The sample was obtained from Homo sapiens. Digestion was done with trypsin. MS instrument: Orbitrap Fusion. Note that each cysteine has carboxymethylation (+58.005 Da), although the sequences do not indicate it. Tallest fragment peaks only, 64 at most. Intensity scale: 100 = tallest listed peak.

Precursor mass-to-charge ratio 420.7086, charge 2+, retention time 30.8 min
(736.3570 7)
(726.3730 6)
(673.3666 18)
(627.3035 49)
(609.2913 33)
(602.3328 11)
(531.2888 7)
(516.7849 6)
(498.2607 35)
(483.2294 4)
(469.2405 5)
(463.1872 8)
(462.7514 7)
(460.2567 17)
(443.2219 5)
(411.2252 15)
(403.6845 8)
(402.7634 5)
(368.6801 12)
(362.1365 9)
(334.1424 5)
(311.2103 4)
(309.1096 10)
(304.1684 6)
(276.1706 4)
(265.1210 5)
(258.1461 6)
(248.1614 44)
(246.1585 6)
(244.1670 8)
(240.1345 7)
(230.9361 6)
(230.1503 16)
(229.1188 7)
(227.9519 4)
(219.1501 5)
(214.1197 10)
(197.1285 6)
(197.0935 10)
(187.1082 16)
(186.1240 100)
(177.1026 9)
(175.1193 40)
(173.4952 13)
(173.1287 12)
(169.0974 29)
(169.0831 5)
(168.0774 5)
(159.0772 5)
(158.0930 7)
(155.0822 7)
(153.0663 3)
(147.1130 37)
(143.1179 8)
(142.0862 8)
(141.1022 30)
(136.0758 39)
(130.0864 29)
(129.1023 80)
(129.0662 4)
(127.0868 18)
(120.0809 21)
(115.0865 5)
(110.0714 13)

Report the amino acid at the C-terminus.
That is lysine (K).

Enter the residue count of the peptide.
Its length is 7 residues.

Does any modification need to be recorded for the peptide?
No modifications to list.

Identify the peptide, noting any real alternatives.
NVESYTK
Estimated confidence: firm

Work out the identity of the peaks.
y1-H2O (129.10); y1-NH3 (130.09); Imm-Y (136.08); y1 (147.11); a2 (186.12); b2-NH3 (197.09); b2 (214.12); internal-VE (229.12); y2-H2O (230.15); y2 (248.16); internal-YT (265.12); y3 (411.23); y4 (498.26); y5-H2O (609.29); y5 (627.30); y6 (726.37)

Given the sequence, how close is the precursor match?
Referenced to the computed m/z of 420.7085, the error is +0.2 ppm.